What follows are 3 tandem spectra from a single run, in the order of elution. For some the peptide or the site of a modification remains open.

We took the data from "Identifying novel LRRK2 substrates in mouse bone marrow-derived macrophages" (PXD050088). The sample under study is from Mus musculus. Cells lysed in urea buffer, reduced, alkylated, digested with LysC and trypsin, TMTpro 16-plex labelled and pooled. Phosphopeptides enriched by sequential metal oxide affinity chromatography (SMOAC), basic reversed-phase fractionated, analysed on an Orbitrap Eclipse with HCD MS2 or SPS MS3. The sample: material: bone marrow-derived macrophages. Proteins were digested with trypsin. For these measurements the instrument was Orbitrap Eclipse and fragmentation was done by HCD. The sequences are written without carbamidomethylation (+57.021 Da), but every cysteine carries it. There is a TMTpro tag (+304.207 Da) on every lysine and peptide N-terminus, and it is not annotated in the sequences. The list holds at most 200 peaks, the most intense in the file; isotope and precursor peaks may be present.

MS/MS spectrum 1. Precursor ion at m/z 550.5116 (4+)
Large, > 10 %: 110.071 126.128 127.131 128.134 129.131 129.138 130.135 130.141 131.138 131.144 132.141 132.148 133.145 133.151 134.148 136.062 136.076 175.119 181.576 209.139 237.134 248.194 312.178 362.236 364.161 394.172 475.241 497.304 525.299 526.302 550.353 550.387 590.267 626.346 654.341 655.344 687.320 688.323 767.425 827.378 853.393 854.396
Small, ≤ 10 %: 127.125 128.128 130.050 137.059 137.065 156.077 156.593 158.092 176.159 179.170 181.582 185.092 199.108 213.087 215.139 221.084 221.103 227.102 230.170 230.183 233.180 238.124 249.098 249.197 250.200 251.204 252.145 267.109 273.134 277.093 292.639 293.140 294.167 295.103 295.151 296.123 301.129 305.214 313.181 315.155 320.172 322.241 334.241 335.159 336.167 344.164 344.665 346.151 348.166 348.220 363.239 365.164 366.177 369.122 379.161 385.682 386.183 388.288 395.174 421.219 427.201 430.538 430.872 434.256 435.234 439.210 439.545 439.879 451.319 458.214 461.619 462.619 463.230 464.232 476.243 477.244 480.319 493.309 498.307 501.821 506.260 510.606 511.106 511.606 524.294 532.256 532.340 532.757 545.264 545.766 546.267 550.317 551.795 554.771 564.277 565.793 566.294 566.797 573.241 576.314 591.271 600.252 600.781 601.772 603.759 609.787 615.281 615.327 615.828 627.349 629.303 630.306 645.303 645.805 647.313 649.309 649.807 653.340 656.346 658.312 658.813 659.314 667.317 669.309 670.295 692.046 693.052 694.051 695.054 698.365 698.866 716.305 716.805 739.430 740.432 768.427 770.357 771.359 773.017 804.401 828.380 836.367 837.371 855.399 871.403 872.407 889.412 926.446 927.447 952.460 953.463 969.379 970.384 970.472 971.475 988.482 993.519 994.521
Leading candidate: GYELPEHVTT(ph)PDYHR isolated at M+1, 0.99
Theoretical neutral mass: 2197.0166 Da; Intensity explained: 67%; Cleavages seen: 12 of 14; Protein match: Interferon regulatory factor 4 (Irf4, Q64287); Precursor neutral mass: 2198.017 Da (M+1 peak)
Annotation:
y1 +R	175.119
y2 +H	312.178
y2²⁺	156.593
y3 +Y	475.241
y3²⁺	238.124
y4 +D	590.267
y5 +P	687.320
y5²⁺	344.164
y7 +TT(ph)	969.379
y11²⁺	716.305
b1 +G	362.236
b2 +Y	525.299
b3 +E	654.341
b4 +L	767.425
b6 +PE	993.519
b7²⁺ +H	565.793
b8²⁺ +V	615.327
y1-NH3	158.092
y2-H2O	294.167
y2-NH3	295.151
y3-NH3	458.214
y4-NH3	573.241
y5-H2O	669.309
y5-NH3	670.295
y5-H2O²⁺	335.159
y6-H3PO4	770.357
y6-H3PO4²⁺	385.682
y7-H3PO4	871.403
y8-H3PO4	970.472
y11-H3PO4²⁺	667.317
b12-H2O²⁺	853.393
a1	334.241
a2	497.304
a3	626.346
a4	739.430
internal PD-CO	185.092
internal PE-CO	199.108
internal HV-CO	209.139
internal PD	213.087
internal PE	227.102
internal HV	237.134
internal EH-H2O	249.098
internal EH	267.109
internal YH-CO	273.134
internal YH	301.129
internal PEH-H2O	346.151
internal EHV-H2O	348.166
internal PEH	364.161
internal EHV	366.177
internal PEHV	463.230
internal LPEH	477.244
internal PEHVT	564.277
immonium H	110.071
immonium Y	136.076
intact tag	305.214
tag reporter	126.128
tag reporter	127.125
tag reporter	127.131
tag reporter	128.128
tag reporter	128.134
tag reporter	129.131
tag reporter	129.138
tag reporter	130.135
tag reporter	130.141
tag reporter	131.138
tag reporter	131.144
tag reporter	132.141
tag reporter	132.148
tag reporter	133.145
tag reporter	133.151
tag reporter	134.148
y2 iso1	313.181
y5²⁺ iso1	344.665
b1 iso1	363.239
internal PEH iso1	365.164
y6-H3PO4²⁺ iso1	386.183
internal PEHV iso1	464.232
y3 iso1	476.243
a2 iso1	498.307
b2 iso1	526.302
b7²⁺ iso1	566.294
b7²⁺ iso2	566.797
y4 iso1	591.271
b8²⁺ iso1	615.828
a3 iso1	627.349
b3 iso1	655.344
b3 iso2	656.346
y5 iso1	688.323
y11²⁺ iso1	716.805
a4 iso1	740.432
b4 iso1	768.427
y6-H3PO4 iso1	771.359
y7-H3PO4 iso1	872.407
y7 iso1	970.384
y8-H3PO4 iso1	971.475
b6 iso1	994.521

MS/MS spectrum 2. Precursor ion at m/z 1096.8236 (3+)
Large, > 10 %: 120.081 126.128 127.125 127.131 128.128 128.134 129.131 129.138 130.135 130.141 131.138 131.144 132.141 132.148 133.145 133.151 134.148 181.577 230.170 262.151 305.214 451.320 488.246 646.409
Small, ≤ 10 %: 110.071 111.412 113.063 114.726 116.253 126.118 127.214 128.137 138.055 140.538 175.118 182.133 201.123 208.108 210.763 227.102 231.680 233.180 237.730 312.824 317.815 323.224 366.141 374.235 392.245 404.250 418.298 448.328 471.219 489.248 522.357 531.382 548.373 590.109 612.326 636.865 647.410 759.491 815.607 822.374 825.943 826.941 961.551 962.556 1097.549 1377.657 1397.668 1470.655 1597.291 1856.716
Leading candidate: LLDLSDS(ph)TS(ph)VASFPSADETDGNLPESR isolated at M+1, 0.20; LLDLSDS(ph)TSVAS(ph)FPSADETDGNLPESR isolated at M+1, 0.10; LLDLSDS(ph)T(ph)SVASFPSADETDGNLPESR isolated at M+1, 0.10; LLDLSDST(ph)S(ph)VASFPSADETDGNLPESR isolated at M+1, 0.05; anything else, 0.55
Same sequence; the site is what is uncertain.
Precursor neutral mass: 3287.449 Da (M+1 peak)
Annotation (top candidate):
y1 +R	175.118
y2 +S	262.151
y4 +PE	488.246
b1 +L	418.298
b2 +L	531.382
b3 +D	646.409
b4 +L	759.491
b6 +SD	961.551
y4-NH3	471.219
immonium F	120.081
intact tag	305.214
tag reporter	126.118
tag reporter	126.128
tag reporter	127.125
tag reporter	127.131
tag reporter	128.128
tag reporter	128.134
tag reporter	128.137
tag reporter	129.131
tag reporter	129.138
tag reporter	130.135
tag reporter	130.141
tag reporter	131.138
tag reporter	131.144
tag reporter	132.141
tag reporter	132.148
tag reporter	133.145
tag reporter	133.151
tag reporter	134.148
y4 iso1	489.248
b3 iso1	647.410
b6 iso1	962.556

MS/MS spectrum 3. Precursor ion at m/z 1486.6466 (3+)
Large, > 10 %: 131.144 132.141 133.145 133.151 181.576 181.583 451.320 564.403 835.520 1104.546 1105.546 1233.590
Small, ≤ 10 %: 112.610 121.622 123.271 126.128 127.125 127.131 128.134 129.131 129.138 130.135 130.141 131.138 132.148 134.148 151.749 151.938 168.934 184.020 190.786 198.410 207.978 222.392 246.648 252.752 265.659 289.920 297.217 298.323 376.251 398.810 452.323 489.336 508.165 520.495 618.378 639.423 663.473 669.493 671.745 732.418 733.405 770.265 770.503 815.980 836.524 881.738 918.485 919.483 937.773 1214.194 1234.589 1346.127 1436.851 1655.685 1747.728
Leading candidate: ALENGEADEPS(ph)FS(ph)DPEDFVDDVS(ph)EEELLGDVLK, 0.65; anything else, 0.35
Precursor neutral mass: 4456.918 Da
Annotation:
y1 +K	451.320
y2 +L	564.403
y3 +V	663.473
y5 +GD	835.520
b1 +A	376.251
b2 +L	489.336
b3 +E	618.378
b4 +N	732.418
b6 +GE	918.485
b8 +AD	1104.546
b9 +E	1233.590
tag reporter	126.128
tag reporter	127.125
tag reporter	127.131
tag reporter	128.134
tag reporter	129.131
tag reporter	129.138
tag reporter	130.135
tag reporter	130.141
tag reporter	131.138
tag reporter	131.144
tag reporter	132.141
tag reporter	132.148
tag reporter	133.145
tag reporter	133.151
tag reporter	134.148
y1 iso1	452.323
y5 iso1	836.524
b6 iso1	919.483
b8 iso1	1105.546
b9 iso1	1234.589